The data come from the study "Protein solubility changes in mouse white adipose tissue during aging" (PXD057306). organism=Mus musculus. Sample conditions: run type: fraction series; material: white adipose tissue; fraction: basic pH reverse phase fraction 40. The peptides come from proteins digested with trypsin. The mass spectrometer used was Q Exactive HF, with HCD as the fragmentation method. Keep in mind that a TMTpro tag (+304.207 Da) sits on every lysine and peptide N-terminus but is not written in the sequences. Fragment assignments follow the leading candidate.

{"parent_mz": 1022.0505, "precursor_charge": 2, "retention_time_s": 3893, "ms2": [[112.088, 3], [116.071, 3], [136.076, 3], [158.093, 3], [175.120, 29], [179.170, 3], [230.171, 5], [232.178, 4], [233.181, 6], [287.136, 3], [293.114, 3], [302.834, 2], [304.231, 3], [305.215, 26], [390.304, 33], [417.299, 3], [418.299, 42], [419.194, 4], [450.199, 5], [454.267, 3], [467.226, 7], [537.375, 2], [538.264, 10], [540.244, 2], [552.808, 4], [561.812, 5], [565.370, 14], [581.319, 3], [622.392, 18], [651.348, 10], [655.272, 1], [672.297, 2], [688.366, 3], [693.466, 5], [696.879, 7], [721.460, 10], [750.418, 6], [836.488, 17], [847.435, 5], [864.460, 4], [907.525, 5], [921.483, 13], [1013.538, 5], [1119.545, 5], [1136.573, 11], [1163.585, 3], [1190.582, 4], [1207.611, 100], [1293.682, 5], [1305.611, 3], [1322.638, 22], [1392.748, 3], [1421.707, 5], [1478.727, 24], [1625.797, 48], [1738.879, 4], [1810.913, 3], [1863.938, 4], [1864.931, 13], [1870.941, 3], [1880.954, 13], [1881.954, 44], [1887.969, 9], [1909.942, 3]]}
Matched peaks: {"112.088": "imm. R-NH3", "136.076": "imm. Y", "158.093": "y1-NH3", "175.120": "y1", "287.136": "y2-NH3", "293.114": "int YE", "305.215": "intact tag", "390.304": "a1", "418.299": "b1", "419.194": "int FGVD", "450.199": "y3-NH3", "467.226": "y3", "537.375": "a2", "538.264": "y4", "565.370": "b2", "622.392": "b3", "651.348": "y5", "693.466": "a4", "721.460": "b4", "750.418": "y6", "836.488": "b5", "847.435": "y7-NH3", "864.460": "y7", "907.525": "b6", "921.483": "y8", "1013.538": "prec-NH3++", "1119.545": "y10-NH3", "1136.573": "y10", "1190.582": "y11-NH3", "1207.611": "y11", "1293.682": "b10", "1305.611": "y12-NH3", "1322.638": "y12", "1392.748": "b11", "1421.707": "y13", "1478.727": "y14", "1625.797": "y15"}
Rank 1: IFGVDANTGNVLAYER (almost certain)
Mass error: +5.2 ppm | Explained intensity: 76% | Cleavages seen: 13 of 15 | Measured neutral mass: 2042.086 Da | Order not shown by the fragments: N7-T8, Y14-E15